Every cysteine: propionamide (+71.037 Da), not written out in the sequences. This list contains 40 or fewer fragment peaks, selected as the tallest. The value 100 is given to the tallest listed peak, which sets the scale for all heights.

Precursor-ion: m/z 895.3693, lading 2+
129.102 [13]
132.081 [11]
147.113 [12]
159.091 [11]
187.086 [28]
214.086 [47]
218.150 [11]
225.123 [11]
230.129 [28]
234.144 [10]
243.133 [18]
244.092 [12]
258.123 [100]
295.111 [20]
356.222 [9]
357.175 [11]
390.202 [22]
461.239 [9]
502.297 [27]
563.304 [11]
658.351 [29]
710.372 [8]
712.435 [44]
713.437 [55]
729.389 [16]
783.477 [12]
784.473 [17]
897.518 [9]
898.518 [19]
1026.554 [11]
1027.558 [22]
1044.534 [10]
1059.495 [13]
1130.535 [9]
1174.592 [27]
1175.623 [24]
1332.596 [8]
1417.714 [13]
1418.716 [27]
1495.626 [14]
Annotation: 147.113 [y1+], 234.144 [y2+], 563.304 [y5+], 710.372 [y6+], 1059.495 [y9+], 1130.535 [y10+], 1332.596 [y12+], 1495.626 [y13+], 295.111 [b2+], 129.102 [y1-H2O+]
Assignment: FM[Oxidation]M[Dioxidation]SDASDFFTDLSK [possible]

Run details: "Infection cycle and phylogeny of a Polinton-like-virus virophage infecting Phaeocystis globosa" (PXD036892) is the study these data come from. Experimental condition: method: Q Exactive HF. Proteins were proteolysed with trypsin. MS2 fragmentation method: HCD.